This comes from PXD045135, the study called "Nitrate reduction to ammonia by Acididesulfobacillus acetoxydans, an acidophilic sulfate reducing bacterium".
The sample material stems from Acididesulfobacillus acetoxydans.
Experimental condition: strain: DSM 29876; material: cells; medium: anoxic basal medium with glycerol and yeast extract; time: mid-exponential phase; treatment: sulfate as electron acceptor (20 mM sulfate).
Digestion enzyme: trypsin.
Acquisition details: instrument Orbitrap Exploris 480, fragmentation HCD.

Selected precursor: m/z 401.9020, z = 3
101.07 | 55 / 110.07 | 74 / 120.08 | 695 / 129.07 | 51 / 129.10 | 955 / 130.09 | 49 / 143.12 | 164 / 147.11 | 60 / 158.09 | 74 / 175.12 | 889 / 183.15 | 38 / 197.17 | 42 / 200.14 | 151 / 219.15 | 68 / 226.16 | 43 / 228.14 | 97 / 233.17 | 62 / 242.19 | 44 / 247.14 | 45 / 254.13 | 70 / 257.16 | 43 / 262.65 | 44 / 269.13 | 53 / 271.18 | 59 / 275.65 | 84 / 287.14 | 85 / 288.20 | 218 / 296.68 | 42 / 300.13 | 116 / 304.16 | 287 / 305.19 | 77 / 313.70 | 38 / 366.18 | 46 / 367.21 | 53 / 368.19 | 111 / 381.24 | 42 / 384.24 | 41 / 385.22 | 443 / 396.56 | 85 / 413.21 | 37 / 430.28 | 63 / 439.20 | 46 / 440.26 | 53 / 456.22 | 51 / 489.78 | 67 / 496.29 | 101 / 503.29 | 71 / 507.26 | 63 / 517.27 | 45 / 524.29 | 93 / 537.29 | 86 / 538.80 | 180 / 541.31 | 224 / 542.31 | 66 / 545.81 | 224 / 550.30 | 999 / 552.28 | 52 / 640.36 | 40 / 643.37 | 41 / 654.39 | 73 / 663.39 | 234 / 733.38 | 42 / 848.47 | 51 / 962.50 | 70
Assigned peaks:
| m/z | ion |
|---|---|
| 175.12 | y1 +R |
| 304.16 | y2 +E |
| 550.30 | y4 +FV |
| 275.65 | y4^2 |
| 663.39 | y5 +L |
| 848.47 | y7 +GQ |
| 962.50 | y8 +N |
| 545.81 | y9^2 +K |
| 242.19 | b2 +IK |
| 541.31 | b5 +NGQ |
| 654.39 | b6 +L |
| 158.09 | y1-NH3 |
| 287.14 | y2-NH3 |
| 385.22 | y3-H2O |
| 537.29 | y9-NH3^2 |
| 524.29 | b5-NH3 |
| 262.65 | b5-NH3^2 |
| 219.15 | int. FV-CO |
| 247.14 | int. FV |
| 300.13 | int. NGQ |
| 101.07 | imm(Q) |
| 120.08 | imm(F) |
Ranked matches:
#1 IKNGQLFVER	99%
Elemental formula: C54H90N16O15
Precursor mass error: +5.8 ppm
Matched intensity: 57%
Bonds covered: 7 of 9
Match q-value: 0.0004
Protein's organism: Acididesulfobacillus acetoxydans
Neutral mass: 1202.684 Da
Order not fixed by the main ion series: G4-Q5, F7-V8